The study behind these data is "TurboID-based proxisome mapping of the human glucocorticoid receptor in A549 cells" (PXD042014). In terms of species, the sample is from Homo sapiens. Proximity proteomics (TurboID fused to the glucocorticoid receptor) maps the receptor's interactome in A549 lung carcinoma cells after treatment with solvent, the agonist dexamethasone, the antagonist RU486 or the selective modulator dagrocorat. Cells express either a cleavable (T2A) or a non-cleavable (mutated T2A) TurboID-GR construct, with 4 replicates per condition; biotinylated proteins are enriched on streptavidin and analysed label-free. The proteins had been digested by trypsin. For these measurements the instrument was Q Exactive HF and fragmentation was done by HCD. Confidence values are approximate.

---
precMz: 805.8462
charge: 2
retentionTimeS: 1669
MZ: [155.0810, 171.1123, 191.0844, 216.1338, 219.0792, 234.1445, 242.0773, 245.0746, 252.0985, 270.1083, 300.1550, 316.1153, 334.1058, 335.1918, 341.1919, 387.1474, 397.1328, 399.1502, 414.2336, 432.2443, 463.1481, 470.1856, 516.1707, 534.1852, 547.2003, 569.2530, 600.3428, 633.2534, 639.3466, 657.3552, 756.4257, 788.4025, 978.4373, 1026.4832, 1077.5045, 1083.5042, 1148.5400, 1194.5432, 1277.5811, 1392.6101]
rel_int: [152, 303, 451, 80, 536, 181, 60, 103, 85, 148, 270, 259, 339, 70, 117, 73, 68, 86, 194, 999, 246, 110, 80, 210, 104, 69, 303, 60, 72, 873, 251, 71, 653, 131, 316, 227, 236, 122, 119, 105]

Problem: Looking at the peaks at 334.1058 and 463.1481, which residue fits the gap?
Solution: The residue mass of glutamate (E) is 129.0426, which matches the gap of 129.0423.

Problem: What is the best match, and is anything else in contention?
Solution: M[+15.9949]ADEAVC[+119.0041]VGPAPTSK (probable)

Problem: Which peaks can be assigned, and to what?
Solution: {"b2-CH4SO": 155.0810, "AV internal": 171.1123, "a2": 191.0844, "y2-H2O": 216.1338, "b2": 219.0792, "y2": 234.1445, "DE internal": 245.0746, "b3-CH4SO": 270.1083, "EAV internal": 300.1550, "ADE internal": 316.1153, "b3": 334.1058, "y3": 335.1918, "ADEA internal": 387.1474, "b4-CH4SO": 399.1502, "y4-H2O": 414.2336, "y4": 432.2443, "b4": 463.1481, "b5-CH4SO": 470.1856, "b5-H2O": 516.1707, "b5": 534.1852, "b6-CH4SO": 569.2530, "b6": 633.2534, "y7-H2O": 639.3466, "y7": 657.3552, "y8": 756.4257, "y9": 978.4373, "y10": 1077.5045, "y11": 1148.5400, "y12": 1277.5811, "y13": 1392.6101}

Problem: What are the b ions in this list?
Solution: b2, b3, b4, b5 and b6.

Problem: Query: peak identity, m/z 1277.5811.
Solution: The signal at m/z 1277.5811 corresponds to y12, namely the last 12 residues (EAVCVGPAPTSK), charge 1+.

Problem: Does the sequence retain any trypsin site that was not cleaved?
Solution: There are none.